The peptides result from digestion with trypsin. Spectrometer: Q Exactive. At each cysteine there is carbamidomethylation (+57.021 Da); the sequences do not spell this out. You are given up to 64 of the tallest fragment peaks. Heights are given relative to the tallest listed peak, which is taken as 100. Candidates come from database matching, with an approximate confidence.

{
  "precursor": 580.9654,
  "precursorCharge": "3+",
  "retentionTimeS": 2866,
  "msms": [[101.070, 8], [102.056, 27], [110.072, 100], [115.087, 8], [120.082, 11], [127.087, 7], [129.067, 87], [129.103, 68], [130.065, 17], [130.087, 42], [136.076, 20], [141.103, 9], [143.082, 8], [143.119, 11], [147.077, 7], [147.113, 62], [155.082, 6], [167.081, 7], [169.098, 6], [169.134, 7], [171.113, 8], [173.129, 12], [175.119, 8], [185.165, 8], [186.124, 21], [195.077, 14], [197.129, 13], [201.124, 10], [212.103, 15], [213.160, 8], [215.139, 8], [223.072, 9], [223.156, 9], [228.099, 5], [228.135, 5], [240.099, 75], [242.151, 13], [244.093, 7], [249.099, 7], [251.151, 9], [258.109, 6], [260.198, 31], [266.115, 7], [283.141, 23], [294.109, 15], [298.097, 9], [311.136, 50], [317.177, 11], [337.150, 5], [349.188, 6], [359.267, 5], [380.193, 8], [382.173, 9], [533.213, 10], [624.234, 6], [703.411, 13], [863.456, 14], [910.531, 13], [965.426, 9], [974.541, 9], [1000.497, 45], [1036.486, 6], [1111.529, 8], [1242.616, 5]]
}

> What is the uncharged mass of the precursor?
The m/z less the proton mass (1.00728), all multiplied by 3, is 1739.874 Da.

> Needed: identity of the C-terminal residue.
K = lysine.

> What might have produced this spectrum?
1. EQAAVLEHCGWTVLK (confidence 0.99)

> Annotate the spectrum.
Imm-Q at 101.070, a1 at 102.056, Imm-H at 110.072, internal-AA-CO at 115.087, y1-H2O at 129.103, y1-NH3 at 130.087, internal-AA at 143.082, internal-AV-CO at 143.119, y1 at 147.113, internal-AV at 171.113, internal-TV-CO at 173.129, internal-VL-CO at 185.165, internal-TV at 201.124, internal-VL at 213.160, b2-H2O at 240.099, internal-AAV at 242.151, b2 at 258.109, y2 at 260.198, internal-HC at 298.097, b3-H2O at 311.136, y3 at 359.267, internal-LEH at 380.193, b4-H2O at 382.173, y6 at 703.411, y7 at 863.456, y8 at 1000.497, y9-H2O at 1111.529, y10 at 1242.616

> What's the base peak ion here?
For m/z 110.072, the assignment is Imm-H: the immonium ion of histidine.

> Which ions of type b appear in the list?
b2.

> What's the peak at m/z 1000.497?
The m/z 1000.497 peak is y8, meaning the last 8 residues (HCGWTVLK), charge 1+.